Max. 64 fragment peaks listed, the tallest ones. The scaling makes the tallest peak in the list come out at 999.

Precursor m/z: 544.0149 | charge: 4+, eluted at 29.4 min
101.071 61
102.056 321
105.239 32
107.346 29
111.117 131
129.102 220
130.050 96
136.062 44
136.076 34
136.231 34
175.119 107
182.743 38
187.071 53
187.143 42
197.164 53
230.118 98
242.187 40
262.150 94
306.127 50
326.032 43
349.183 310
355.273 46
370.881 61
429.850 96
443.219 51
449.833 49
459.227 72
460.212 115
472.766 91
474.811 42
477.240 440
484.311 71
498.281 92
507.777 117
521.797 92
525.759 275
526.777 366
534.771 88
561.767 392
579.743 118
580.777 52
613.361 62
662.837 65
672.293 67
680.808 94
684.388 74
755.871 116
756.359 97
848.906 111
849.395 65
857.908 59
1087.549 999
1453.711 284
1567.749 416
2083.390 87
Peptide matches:
- KLLEEAEERPEEGGEQSSR (99%)
Modifications: none
Theoretical neutral mass: 2172.0295 Da
Mass error: +0.5 ppm
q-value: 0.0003
Protein match: A-kinase anchor protein 9 (Akap9, Q70FJ1)
Residues: 2602-2620
Organism: Mus musculus
Order not shown by the fragments: K1-L2, E8-E11
Peak annotations: y1 = 175.12 | y2 = 262.15 | y3 = 349.18 | y4 = 477.24 | y12 2+ = 680.81 | b2 = 242.19 | b3 = 355.27 | b4 = 484.31 | b5 = 613.36 | b6 = 684.39 | b11 2+ = 662.84 | b12 = 1453.71 | b13 2+ = 755.87 | b14 = 1567.75 | b15 2+ = 848.91 | y4-H2O = 459.23 | y4-NH3 = 460.21 | y4-H2O 2+ = 230.12 | y12-NH3 2+ = 672.29 | imm Q = 101.07 | imm E = 102.06

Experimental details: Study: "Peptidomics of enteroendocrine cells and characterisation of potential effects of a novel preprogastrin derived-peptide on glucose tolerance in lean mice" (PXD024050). Taxonomy: Mus musculus. Digestion protocol: none (no protease). Spectrometer: Q Exactive.